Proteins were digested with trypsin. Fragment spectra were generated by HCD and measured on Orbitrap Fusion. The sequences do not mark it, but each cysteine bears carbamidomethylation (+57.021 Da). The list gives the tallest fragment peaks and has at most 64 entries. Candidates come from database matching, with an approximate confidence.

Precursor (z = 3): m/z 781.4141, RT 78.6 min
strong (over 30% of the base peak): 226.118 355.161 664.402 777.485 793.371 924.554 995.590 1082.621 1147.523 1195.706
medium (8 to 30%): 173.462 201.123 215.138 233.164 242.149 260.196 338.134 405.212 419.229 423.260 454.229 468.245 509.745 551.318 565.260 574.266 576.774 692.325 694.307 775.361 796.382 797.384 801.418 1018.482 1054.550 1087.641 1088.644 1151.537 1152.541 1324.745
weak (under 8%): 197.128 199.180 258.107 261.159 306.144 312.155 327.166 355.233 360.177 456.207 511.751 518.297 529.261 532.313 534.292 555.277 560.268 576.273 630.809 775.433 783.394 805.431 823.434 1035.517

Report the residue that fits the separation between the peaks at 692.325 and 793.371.
For a gap of 101.046, the match is threonine (T), with residue mass 101.048.

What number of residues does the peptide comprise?
It has 20 residues.

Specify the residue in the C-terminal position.
Residue: lysine (K).

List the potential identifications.
1) VGDKEYTPQEISAFILQYIK 99%

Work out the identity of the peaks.
201.123,int IS
226.118,int PQ
233.164,int FI-CO
242.149,int LQ
258.107,int QE
260.196,y2
261.159,int FI
306.144,int SAF
327.166,int TPQ
355.161,int PQE
355.233,int ILQ
405.212,int LQY
419.229,int ISAF
423.260,y3
456.207,int TPQE
468.245,int PQEI
509.745,b9++
518.297,int ILQY
529.261,b5
534.292,y4-NH3
551.318,y4
555.277,int PQEIS
565.260,b10-H2O++
574.266,b10++
630.809,b11++
664.402,y5
692.325,b6
775.361,b7-H2O
775.433,y13++
777.485,y6
793.371,b7
924.554,y7
995.590,y8
1018.482,b9
1082.621,y9
1147.523,b10
1195.706,y10
1324.745,y11

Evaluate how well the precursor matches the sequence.
Compared with the calculated m/z (781.4141), the error amounts to 0.0 ppm.